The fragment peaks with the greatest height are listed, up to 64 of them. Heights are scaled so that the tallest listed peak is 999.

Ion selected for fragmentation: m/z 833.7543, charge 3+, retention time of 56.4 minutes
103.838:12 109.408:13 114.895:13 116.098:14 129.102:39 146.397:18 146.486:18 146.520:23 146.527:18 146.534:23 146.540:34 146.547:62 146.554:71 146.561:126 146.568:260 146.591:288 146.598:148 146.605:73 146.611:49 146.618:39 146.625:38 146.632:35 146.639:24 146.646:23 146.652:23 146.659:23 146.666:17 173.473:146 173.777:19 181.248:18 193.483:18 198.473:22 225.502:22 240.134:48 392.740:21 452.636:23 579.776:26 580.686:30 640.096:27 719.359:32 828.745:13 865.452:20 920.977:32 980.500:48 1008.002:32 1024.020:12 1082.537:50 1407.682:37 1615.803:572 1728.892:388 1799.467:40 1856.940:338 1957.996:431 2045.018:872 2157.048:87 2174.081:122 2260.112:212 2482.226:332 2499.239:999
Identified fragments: 1615.803 is y13+ | 1728.892 is y14+ | 1856.940 is y15+ | 1957.996 is y16+ | 2045.018 is y17+ | 2260.112 is y19+ | 240.134 is b2+ | 2499.239 is parent+
Leading candidate: (pyro)-QKSQSTQISQELEELRAEQQR (fairly confident, 85%)
Modifications: cyclisation to pyroglutamate on the N-terminus; Elemental formula: C102H171N33O40; Monoisotopic mass: 2498.2361 Da; Precursor error: +2.0 ppm; Bonds covered: 6 of 20; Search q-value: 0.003; Observed mass: 2498.241 Da; Residues the ladder does not order: Q1-K2, S3-Q4, S9-R21

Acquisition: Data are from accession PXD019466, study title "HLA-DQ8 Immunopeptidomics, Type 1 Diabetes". Source species: Homo sapiens. The sample: material: B lymphoblastoid cells (EBV-transformed), HLA-DQ8 immunopurified peptides; extract: anti-HLA-DQ immunoaffinity, acid elution. Keep in mind that nobody digested this sample with a protease before measuring it. Mass spectrometer used: Orbitrap Fusion.